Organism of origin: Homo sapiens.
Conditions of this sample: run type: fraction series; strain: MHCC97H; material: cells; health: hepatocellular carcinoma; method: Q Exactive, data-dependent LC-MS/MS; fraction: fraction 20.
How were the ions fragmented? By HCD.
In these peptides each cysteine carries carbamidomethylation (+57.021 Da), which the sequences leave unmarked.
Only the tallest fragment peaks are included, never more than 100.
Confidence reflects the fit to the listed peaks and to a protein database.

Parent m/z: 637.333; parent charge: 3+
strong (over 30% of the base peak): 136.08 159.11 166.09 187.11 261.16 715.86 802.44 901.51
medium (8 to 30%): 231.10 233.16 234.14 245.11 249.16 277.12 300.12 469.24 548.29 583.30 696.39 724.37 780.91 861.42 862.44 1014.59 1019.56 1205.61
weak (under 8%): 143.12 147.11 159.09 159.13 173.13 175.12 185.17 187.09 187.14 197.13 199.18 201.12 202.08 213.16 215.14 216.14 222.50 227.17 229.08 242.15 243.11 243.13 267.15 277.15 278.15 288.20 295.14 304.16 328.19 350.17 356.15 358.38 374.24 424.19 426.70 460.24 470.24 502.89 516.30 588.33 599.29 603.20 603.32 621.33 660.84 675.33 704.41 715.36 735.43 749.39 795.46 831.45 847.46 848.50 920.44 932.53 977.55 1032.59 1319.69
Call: SVYLQNWSHVLSYVSK (confidence 99%)
Mods: none
Molecular formula: C89H132N22O25
Calculated mass: 1908.9734 Da
Bond coverage: 12 of 15
Measured neutral mass: 1908.977 Da
Interpreted peaks:
m/z 136.08: imm(Y)
m/z 147.11: y1
m/z 159.09: imm(W)
m/z 159.11: a2
m/z 173.13: int LS-CO
m/z 185.17: int VL-CO
m/z 187.11: b2
m/z 201.12: int LS
m/z 213.16: int VL
m/z 216.14: y2-H2O
m/z 234.14: y2
m/z 242.15: int LQ
m/z 243.11: int QN
m/z 249.16: int YL-CO
m/z 277.15: int YL
m/z 350.17: b3
m/z 583.30: y5
m/z 599.29: b10-NH3^2
m/z 603.32: y10^2
m/z 696.39: y6
m/z 715.36: y12-H2O^2
m/z 715.86: y12-NH3^2
m/z 724.37: y12^2
m/z 780.91: y13^2
m/z 795.46: y7
m/z 862.44: y14^2
m/z 932.53: y8
m/z 1019.56: y9
m/z 1205.61: y10
m/z 1319.69: y11